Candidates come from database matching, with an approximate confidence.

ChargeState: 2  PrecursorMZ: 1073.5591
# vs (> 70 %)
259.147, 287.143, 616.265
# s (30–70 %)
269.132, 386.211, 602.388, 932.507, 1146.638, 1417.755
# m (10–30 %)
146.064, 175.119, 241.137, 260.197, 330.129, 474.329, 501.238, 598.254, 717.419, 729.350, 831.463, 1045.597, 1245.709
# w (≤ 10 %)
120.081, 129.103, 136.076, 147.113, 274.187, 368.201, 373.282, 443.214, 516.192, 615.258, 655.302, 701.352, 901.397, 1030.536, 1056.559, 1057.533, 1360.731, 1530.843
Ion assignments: y1 +K 147.113, y2 +L 260.197, y3 +I 373.282, y4 +T 474.329, y6 +GA 602.388, y7 +D 717.419, y8 +N 831.463, y9 +T 932.507, y10 +I 1045.597, y11 +T 1146.638, y12 +V 1245.709, y13 +D 1360.731, y14 +G 1417.755, y15 +I 1530.843, b2 +(+26.02)-M(+15.99)L 287.143, b3 +V 386.211, b4 +D 501.238, b5 +D 616.265, b6 +I 729.350, b8 +GD 901.397, y1-H2O 129.103, b2-H2O 269.132, b3-H2O 368.201, b5-H2O 598.254, a1 146.064, a2 259.147, a6 701.352, internal-VDD 330.129, internal-LVDD 443.214
Possible identities:
1. (+26.02)-M(+15.99)LVDDIGDVTITNDGATILK (80%)
Precursor neutral mass: 2145.104 Da

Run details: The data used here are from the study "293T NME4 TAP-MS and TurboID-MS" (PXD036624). The specimen is from Homo sapiens. HEK293T cells stably expressing NME4 fused to an SFB triple tag or to TurboID were used. Interacting proteins were identified by tandem affinity purification-MS or by proximity biotinylation-MS, with two runs each. Sample conditions: strain: HEK293T; material: cells; treatment: bait: NME4. Enzymatic digestion was performed using trypsin. Measured on Q Exactive HF (HCD).